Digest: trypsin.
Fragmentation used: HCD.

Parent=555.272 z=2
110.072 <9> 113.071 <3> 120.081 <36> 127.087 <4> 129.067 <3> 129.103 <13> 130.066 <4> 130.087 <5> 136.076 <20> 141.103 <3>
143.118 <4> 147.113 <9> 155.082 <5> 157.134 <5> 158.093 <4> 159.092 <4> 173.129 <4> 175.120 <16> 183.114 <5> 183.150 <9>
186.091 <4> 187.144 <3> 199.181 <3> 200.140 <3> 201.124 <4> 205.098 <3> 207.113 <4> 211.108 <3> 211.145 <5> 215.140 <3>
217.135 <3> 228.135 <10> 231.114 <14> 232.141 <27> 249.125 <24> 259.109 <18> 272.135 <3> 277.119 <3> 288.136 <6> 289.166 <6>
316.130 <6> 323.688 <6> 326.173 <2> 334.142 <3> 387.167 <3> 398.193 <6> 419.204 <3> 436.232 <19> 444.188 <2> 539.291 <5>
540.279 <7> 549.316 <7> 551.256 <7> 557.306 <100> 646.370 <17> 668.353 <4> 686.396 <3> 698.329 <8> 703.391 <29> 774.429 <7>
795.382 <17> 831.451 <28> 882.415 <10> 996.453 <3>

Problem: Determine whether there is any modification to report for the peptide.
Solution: None.

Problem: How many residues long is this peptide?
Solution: 9 amino acid residues.

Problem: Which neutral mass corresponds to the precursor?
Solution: The neutral mass is 1108.529 Da, from (m/z − 1.00728) × 2.

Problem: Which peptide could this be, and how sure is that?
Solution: LNSPFDFNR (confidence 0.99)

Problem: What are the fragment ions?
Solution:
ion	m/z
F immonium	120.081
y3	436.232
y6	795.382
y1	175.120
y7	882.415
b2	228.135
y5	698.329
y4	551.256
y6^2	398.193
y2	289.166
y1-NH3	158.093
b2-NH3	211.108
a2	200.140
y2-NH3	272.135
y3-NH3	419.204
y8	996.453
Probable co-eluting peptide: EFGAGPLFNR, charge 2, m/z 554.28; its peaks: b2 277.119, b3 334.142, y4 549.316, y5 646.370, y6 703.391, y7 774.429, y8 831.451